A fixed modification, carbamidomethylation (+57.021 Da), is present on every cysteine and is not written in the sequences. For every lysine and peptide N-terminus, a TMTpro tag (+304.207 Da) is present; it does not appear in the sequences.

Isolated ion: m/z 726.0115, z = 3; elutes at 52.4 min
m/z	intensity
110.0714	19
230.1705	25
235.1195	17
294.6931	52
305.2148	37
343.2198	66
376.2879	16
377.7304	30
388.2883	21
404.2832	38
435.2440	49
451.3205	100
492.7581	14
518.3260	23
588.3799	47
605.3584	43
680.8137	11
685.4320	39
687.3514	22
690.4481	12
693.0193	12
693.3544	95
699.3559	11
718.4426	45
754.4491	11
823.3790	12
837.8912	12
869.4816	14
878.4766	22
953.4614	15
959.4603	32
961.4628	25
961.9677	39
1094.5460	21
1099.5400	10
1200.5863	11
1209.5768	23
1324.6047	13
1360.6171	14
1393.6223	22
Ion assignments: 451.3205 y1, 588.3799 y2, 294.6931 y2++, 685.4320 y3, 343.2198 y3++, 404.2832 b1, 518.3260 b2, 605.3584 b3, 718.4426 b4, 878.4766 b5, 1094.5460 b7, 1209.5768 b8, 1324.6047 b9, 754.4491 y4-H3PO4, 377.7304 y4-H3PO4++, 869.4816 y5-H3PO4, 435.2440 y5-H3PO4++, 492.7581 y6-H3PO4++, 1099.5400 y7-H3PO4, 1200.5863 y8-H3PO4, 1360.6171 y9-H3PO4, 680.8137 y9-H3PO4++, 837.8912 y12-H3PO4++, 1393.6223 b10-H3PO4, 376.2879 a1, 690.4481 a4, 693.3544 precursor-H3PO4+++, 235.1195 internal PH, 110.0714 imm. H, 305.2148 intact tag
Match: VNSLCTDDDS[Phospho]PHK
Confidence: almost certain, 99%
Molecular formula: C75[13C]14H145N20[15N]4O34PS | Share of listed intensity explained: 81% | Bond coverage: 11 of 12

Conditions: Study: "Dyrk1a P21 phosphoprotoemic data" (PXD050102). The sample material stems from Mus musculus. Sample details: material: whole brain; time: postnatal day 21; extract: phosphopeptide immunoaffinity enrichment. Proteolysis: trypsin. Spectra were recorded on Orbitrap Fusion using HCD fragmentation.